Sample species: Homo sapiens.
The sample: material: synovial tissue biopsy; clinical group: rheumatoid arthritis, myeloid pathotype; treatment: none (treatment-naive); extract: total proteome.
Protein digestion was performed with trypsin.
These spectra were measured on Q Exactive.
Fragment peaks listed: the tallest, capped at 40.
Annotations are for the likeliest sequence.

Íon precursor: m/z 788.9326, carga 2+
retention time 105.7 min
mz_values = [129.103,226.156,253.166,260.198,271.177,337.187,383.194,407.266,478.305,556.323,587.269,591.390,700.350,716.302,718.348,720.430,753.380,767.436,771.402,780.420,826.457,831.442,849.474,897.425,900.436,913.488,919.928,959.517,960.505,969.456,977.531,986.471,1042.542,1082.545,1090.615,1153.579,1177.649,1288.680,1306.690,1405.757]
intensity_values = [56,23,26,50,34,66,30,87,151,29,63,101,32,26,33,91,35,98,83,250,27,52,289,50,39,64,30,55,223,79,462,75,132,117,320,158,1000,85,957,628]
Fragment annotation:
m/z 129.103: y1-H2O
m/z 253.166: b2-H2O
m/z 260.198: y2
m/z 271.177: b2
m/z 383.194: b3-NH3
m/z 407.266: y3
m/z 478.305: y4
m/z 591.390: y5
m/z 720.430: y6
m/z 780.420: p-NH3²⁺
m/z 849.474: y7
m/z 959.517: y8-H2O
m/z 960.505: y8-NH3
m/z 969.456: b8-NH3
m/z 977.531: y8
m/z 1082.545: b9-NH3
m/z 1090.615: y9
m/z 1153.579: b10-NH3
m/z 1177.649: y10
m/z 1288.680: y11-H2O
m/z 1306.690: y11
m/z 1405.757: y12
Matches: {"[+43.0058]-KVESLQEEIAFLK": 0.90}
Mods: carbamylation on the N-terminus
Chemical formula: C71H117N17O23
Share of listed intensity explained: 85%
Backbone bonds with an ion: 11 of 12
Order taken from the database: L12-K13